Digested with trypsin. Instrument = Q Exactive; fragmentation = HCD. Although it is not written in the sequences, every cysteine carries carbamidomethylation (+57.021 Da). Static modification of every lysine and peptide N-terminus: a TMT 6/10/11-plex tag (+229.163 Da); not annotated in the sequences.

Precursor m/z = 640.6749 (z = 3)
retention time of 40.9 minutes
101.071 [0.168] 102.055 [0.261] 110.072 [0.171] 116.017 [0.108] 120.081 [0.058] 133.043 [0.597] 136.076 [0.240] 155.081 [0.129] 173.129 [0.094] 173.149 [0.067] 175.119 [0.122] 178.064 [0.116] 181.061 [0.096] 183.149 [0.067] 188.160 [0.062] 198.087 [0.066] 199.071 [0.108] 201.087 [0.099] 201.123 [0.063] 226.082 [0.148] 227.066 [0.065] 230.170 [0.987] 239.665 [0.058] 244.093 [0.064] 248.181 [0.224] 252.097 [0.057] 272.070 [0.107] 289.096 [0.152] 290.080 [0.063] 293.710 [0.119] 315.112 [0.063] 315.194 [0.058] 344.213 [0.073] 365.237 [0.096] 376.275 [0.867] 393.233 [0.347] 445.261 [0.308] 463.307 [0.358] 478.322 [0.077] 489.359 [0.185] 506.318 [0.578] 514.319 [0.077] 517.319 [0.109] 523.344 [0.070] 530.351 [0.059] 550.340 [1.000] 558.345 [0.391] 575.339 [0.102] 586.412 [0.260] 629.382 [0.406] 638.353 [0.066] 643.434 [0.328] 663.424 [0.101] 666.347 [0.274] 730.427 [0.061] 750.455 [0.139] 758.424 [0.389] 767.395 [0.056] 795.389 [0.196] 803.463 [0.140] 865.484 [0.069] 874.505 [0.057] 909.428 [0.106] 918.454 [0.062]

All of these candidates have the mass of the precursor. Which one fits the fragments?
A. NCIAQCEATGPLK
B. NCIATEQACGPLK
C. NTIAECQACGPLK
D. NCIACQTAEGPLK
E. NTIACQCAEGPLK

C, NTIAECQACGPLK.

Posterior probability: 0.99
Ions assigned: {"y1+": 376.275, "y2+": 489.359, "y3+": 586.412, "y3++": 293.710, "y4+": 643.434, "y5+": 803.463, "y6+": 874.505, "b1+": 344.213, "b2+": 445.261, "b3+": 558.345, "b4+": 629.382, "b5+": 758.424, "b6+": 918.454, "a3+": 530.351, "a5+": 730.427, "internal ACG": 289.096, "internal CGP": 315.112, "Q immonium": 101.071, "E immonium": 102.055, "C(cam) immonium": 133.043, "whole tag": 230.170}